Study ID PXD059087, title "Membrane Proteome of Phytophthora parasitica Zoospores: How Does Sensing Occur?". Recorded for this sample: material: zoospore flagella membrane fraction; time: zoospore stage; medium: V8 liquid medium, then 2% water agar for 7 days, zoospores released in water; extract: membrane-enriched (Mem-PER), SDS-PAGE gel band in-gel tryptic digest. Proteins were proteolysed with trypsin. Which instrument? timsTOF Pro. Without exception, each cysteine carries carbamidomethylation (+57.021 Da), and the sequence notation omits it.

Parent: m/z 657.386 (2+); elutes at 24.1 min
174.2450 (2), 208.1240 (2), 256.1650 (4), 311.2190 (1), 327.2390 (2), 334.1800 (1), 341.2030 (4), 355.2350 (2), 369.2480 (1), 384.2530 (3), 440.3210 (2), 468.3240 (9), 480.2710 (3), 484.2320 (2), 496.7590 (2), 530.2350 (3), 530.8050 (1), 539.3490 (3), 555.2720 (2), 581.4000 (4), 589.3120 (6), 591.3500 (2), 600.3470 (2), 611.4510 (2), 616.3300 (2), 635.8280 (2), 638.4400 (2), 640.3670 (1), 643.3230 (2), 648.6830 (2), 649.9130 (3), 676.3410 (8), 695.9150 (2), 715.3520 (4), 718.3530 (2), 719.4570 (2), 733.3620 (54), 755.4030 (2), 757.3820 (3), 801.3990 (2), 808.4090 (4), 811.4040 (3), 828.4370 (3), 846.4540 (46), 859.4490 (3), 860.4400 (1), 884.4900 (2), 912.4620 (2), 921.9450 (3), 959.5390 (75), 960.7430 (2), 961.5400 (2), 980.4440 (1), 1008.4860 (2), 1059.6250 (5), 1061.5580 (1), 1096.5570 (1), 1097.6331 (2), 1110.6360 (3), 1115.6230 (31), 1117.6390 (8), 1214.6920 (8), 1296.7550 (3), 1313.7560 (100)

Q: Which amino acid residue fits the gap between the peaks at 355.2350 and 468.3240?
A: The separation is 113.0890, consistent with leucine or isoleucine (L/I) at residue mass 113.0841.

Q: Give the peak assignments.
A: precursor 1313.7560, y9 959.5390, y7 733.3620, y8 846.4540, y11 1115.6230, b5 468.3240, y6 676.3410, y12 1214.6920, y5 589.3120, b3 256.1650, b6 581.4000, y7-H2O 715.3520, y8-H2O 828.4370, y9++ 480.2710, b11 1110.6360, a4 327.2390, b4 355.2350, a5 440.3210, internal-VGVL 369.2480

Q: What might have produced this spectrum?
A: VVGVLLGSTFHGK (confidence 0.99)